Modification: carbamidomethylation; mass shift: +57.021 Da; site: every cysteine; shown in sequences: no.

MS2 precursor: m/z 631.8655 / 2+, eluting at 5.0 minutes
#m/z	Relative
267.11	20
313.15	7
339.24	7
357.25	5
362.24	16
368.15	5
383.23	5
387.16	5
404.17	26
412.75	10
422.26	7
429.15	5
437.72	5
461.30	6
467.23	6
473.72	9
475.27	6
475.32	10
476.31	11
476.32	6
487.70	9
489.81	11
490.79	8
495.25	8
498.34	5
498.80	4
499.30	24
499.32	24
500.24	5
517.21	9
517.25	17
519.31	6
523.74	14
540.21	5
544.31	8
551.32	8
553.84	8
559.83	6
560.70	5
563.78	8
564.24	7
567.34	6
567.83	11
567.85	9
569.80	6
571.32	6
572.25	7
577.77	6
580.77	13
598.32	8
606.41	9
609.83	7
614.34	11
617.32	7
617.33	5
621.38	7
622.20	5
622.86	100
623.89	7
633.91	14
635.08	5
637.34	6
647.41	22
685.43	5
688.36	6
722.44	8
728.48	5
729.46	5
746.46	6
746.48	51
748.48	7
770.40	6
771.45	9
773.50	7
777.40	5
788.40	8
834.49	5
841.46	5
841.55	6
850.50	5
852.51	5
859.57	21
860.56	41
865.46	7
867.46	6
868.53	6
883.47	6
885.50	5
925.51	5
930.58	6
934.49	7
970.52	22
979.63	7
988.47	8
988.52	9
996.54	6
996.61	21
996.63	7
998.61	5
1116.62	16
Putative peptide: unidentified
Measured neutral mass: 1261.716 Da

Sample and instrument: Organism: Adineta vaga. Sample conditions: material: whole animal soluble protein extract. Protein digestion was performed with trypsin. Tandem mass spectra were obtained on timsTOF Pro.